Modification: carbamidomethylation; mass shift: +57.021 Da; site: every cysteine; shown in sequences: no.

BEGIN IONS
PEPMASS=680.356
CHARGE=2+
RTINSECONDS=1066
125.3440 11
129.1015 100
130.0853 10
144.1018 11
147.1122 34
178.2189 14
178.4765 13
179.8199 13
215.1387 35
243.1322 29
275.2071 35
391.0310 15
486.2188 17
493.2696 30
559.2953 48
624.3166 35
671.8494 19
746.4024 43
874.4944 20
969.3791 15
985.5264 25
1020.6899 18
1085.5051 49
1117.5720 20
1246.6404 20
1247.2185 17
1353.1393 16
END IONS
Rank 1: LEDQKDENIKK
Confidence: almost certain
Alternatives: -
PTMs: none | Elemental formula: C57H98N16O22 | Calculated mass: 1358.7042 Da | Share of listed intensity explained: 72% | Cleavages seen: 5 of 10 | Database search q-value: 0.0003 | Taxon: Flavobacterium johnsoniae | Residues whose order the peaks leave open: L1-E2, D3-Q4, D6-I9
Matched peaks:
129.1015: y1-H2O
1085.5051: b9
559.2953: y9^2
746.4024: y6
215.1387: a2
275.2071: y2
147.1122: y1
493.2696: y8-NH3^2
243.1322: b2
985.5264: y8-NH3
1117.5720: y9
874.4944: y7
671.8494: parent-NH3^2
486.2188: b4
130.0853: y1-NH3

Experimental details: Organism: Flavobacterium johnsoniae UW101. For digestion, trypsin was used. Acquisition instrument: Orbitrap Fusion Lumos.